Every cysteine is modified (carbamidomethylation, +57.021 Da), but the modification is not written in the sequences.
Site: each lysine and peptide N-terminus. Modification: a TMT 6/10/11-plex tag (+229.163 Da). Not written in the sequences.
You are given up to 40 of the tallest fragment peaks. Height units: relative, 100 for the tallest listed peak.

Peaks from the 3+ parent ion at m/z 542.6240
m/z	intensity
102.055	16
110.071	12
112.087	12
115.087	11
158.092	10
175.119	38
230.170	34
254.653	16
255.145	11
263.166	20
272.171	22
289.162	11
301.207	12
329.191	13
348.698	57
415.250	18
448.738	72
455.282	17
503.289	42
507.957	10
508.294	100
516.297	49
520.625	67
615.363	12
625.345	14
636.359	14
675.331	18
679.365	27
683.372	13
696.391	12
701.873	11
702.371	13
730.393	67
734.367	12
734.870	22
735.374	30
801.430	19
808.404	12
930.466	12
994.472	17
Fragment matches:
175.12: y1
272.17: y2
263.17: y4^2+
696.39: y6
348.70: y6^2+
448.74: y8^2+
301.21: b1
415.25: b2
516.30: b3
615.36: b4
730.39: b5
801.43: b6
930.47: b7
158.09: y1-NH3
255.15: y2-NH3
508.29: y4-NH3
254.65: y4-NH3^2+
679.37: y6-NH3
808.40: y7-NH3
994.47: y9-NH3
102.06: immonium E
112.09: immonium R-NH3
230.17: tag ion
Possible identities: {"ANTVDAEGNPRPR": "99%"}
PTMs: only the fixed ones | Chemical formula: C64[13C]4H113N22[15N]O23 | Precursor error: +1.1 ppm | Share of listed intensity explained: 67% | Cleavages seen: 10 of 12 | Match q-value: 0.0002 | From protein: Hermansky-Pudlak syndrome 5 protein homolog (HPS5, A0A8V1A1Q1) | Protein positions: 939-951 | Order not shown by the fragments: G8-N9, P10-R11

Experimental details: Sample source (organism): Gallus gallus. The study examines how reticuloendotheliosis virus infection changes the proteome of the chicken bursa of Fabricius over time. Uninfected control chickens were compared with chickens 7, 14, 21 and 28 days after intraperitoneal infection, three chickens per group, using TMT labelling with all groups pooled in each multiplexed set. Recorded for this sample: strain: specific-pathogen-free chicken; material: bursa of Fabricius; fraction: 5. Proteolytic enzyme: trypsin. Instrument and fragmentation method: Q Exactive Plus, HCD.